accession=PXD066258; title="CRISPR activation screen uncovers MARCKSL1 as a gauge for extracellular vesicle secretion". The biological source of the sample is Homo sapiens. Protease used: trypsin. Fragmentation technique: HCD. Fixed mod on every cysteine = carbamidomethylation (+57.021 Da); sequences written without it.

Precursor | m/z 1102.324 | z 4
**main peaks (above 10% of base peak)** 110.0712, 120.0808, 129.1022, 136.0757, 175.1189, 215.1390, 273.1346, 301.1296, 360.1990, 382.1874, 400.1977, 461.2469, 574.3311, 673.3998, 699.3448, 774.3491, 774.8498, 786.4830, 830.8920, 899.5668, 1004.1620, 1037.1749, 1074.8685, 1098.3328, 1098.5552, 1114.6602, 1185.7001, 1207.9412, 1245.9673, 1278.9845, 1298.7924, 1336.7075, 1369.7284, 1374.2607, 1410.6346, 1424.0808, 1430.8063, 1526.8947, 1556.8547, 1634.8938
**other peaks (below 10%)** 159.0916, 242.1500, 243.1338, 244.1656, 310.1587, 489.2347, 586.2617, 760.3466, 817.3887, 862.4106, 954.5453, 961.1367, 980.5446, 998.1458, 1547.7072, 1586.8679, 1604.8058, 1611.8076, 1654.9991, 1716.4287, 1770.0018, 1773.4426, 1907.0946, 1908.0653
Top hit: HYVGELYNYGVDHLGEEAILQVHDKEVLASQLLVLTGQR, very high, 99%
Explained intensity: 56% | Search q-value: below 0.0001 | Source protein: Rab3 GTPase-activating protein non-catalytic subunit (RAB3GAP2, Q9H2M9) | Position in protein: 1273-1311 | Measured neutral mass: 4405.267 Da | Order not fixed by the main ion series: H1-Y2, G4-E5, N8-D12, G15-H23, E26-L28, S30-Q31, G37-Q38
What each peak is:
110.07 → immonium H
136.08 → immonium Y
175.12 → y1+
215.14 → LT internal
242.15 → LQ internal
243.13 → EL internal
273.13 → a2+
301.13 → b2+
360.20 → y3+
382.19 → b3-H2O+
400.20 → b3+
461.25 → y4+
574.33 → y5+
586.26 → b5+
673.40 → y6+
699.34 → b6+
774.35 → b13++
774.85 → b13++ isotope
786.48 → y7+
830.89 → b14++
862.41 → b7+
899.57 → y8+
1114.66 → y10+
1185.70 → y11+
1410.63 → b12+
1526.89 → y14+
1655.00 → y15+
1770.00 → y16+